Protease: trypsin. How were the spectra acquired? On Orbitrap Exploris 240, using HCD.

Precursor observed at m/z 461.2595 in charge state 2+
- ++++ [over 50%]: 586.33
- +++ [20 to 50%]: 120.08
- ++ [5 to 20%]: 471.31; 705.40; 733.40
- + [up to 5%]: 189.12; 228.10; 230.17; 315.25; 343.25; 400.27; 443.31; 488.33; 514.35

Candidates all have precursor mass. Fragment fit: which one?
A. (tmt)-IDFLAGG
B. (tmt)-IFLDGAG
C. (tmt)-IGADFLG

(tmt)-IGADFLG, option C. b and y ion matches: 1 for A, 1 for B and 6 for C.

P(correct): 98%
Ions assigned:
imm. F: 120.08
y2: 189.12
whole tag: 230.17
a1: 315.25
b1: 343.25
b2: 400.27
a3: 443.31
b3: 471.31
b4: 586.33
a5: 705.40
b5: 733.40